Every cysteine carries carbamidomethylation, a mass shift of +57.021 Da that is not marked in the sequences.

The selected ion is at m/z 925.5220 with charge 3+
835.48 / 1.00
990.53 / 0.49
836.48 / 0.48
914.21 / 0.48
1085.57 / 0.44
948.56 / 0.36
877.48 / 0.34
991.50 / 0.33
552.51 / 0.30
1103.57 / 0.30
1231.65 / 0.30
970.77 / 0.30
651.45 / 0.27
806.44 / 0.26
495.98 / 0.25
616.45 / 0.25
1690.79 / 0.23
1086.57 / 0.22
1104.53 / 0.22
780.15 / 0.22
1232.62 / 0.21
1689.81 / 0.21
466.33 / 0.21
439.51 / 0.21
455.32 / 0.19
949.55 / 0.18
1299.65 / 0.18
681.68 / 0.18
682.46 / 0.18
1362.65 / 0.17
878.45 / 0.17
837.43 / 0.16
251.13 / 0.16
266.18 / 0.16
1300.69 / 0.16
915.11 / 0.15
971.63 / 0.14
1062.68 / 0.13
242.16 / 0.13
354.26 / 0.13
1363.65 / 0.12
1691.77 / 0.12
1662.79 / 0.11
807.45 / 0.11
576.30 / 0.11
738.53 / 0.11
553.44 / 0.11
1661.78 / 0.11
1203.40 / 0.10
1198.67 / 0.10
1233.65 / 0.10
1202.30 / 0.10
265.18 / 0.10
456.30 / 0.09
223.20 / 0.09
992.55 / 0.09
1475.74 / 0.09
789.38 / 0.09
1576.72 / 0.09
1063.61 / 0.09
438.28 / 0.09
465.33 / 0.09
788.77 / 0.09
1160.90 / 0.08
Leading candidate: R[Label:13C(6)15N(4)]WLPAGDALLQMITIHLPSPVTAQK[Label:13C(6)15N(2)]
Estimated confidence: 0.99
Next best: -
Elemental formula: C114[13C]12H206N28[15N]6O33S | Calculated monoisotopic mass: 2773.5432 Da | Precursor error: +0.4 ppm | Species: Homo sapiens | Neutral mass: 2773.544 Da | Stretches of unproven order: R1-L3, P4-D7, P18-S19, P20-V21, A23-K25
Peak identities:
354.26,y3
455.32,y4
651.45,y6
835.48,y8
948.56,y9
1085.57,y10
1198.67,y11
1299.65,y12
466.33,b3
806.44,b7
877.48,b8
439.51,b8^2
990.53,b9
495.98,b9^2
1103.57,b10
552.51,b10^2
1231.65,b11
1362.65,b12
1475.74,b13
1576.72,b14
1689.81,b15
914.21,b16^2
970.77,b17^2
1160.90,b21^2
265.18,y2-18
266.18,y2-17
780.15,b14-18^2
1202.30,b22-18^2
438.28,a3 or y4-17
616.45,b11^2 or b5-18
738.53,b13^2 or y7
789.38,b7-17 or b14^2
807.45,b7 M+1
878.45,b8 M+1
991.50,b9 M+1
1104.53,b10 M+1
1232.62,b11 M+1
1300.69,y12 M+1
1363.65,b12 M+1
1690.79,b15 M+1

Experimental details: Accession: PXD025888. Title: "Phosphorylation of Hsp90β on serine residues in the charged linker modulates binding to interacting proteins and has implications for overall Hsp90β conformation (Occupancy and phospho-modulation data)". The sample analysed here came from Homo sapiens. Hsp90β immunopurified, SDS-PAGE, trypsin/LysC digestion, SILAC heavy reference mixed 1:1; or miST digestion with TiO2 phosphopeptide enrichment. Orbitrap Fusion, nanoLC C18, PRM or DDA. The instrument used was Orbitrap Fusion. Fragment masses are of low resolution, good to about 0.5 m/z.